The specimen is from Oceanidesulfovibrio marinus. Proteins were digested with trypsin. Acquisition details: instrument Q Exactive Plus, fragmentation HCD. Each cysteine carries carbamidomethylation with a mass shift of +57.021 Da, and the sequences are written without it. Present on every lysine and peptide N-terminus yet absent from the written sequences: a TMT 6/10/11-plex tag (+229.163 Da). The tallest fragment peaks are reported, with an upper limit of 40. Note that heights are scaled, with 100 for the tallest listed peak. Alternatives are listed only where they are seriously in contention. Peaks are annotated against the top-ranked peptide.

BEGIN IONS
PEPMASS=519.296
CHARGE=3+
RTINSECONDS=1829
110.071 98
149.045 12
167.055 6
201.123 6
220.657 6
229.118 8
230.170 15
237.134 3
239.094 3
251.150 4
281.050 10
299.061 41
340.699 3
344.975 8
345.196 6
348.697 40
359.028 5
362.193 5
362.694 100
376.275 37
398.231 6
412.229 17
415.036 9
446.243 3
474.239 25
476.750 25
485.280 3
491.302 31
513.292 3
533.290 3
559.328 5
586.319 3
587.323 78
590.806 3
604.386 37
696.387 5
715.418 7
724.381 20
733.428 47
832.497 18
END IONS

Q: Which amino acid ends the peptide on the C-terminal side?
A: K, that is, lysine.

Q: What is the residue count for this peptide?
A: The peptide is 9 residues long.

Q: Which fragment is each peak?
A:
imm(H) 110.07
internal VE-CO 201.12
internal VE 229.12
whole tag 230.17
internal HV 237.13
internal LH 251.15
b1 345.20
b4++ 362.69
y1 376.28
b5++ 412.23
a2 446.24
b2 474.24
b6++ 476.75
y6++ 485.28
y2 491.30
p-H2O+++ 513.29
b7++ 533.29
a3 559.33
b3 587.32
b8++ 590.81
y3 604.39
a4 696.39
y4-H2O 715.42
b4 724.38
y4 733.43
y5 832.50

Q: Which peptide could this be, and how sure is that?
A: DELHVELDK (secure, 99%)